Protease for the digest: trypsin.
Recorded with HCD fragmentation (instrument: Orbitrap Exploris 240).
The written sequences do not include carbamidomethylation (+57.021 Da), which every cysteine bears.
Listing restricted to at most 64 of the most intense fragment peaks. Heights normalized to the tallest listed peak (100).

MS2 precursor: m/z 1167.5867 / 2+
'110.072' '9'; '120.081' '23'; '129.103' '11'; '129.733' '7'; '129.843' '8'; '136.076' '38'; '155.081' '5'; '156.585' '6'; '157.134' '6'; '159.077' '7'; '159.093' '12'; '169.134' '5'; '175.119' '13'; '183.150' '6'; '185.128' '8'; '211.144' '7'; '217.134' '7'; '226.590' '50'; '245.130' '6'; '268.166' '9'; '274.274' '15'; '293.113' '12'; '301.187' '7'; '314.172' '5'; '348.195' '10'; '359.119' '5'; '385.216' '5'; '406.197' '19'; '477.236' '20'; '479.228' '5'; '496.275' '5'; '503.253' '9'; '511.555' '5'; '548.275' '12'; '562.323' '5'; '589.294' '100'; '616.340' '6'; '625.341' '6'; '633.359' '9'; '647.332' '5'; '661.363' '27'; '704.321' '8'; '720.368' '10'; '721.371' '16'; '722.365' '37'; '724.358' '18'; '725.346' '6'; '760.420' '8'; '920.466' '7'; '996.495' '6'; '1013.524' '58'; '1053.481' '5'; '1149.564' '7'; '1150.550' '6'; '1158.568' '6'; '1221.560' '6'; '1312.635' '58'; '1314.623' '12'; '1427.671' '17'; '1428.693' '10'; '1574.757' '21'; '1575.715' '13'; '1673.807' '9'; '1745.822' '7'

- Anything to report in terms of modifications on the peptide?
  No reportable modification.

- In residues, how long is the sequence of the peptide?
  Peptide length = 20 residues.

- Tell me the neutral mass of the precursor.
  The m/z less the proton mass (1.00728), all multiplied by 2, is 2333.159 Da.

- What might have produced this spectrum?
  - ALYELAVFDPSDPVLDPMWR | 98%

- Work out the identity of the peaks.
  120.081 imm F; 136.076 imm Y; 157.134 a2; 159.093 imm W; 175.119 y1; 185.128 b2; 293.113 int(YE); 314.172 int(ELA); 348.195 b3; 406.197 int(LYE); 477.236 b4; 589.294 y4; 633.359 a6; 661.363 b6; 704.321 y5; 760.420 b7; 920.466 y16-H2O++; 996.495 y8-NH3; 1013.524 y8; 1158.568 precursor-H2O++; 1312.635 y11; 1427.671 y12; 1574.757 y13; 1673.807 y14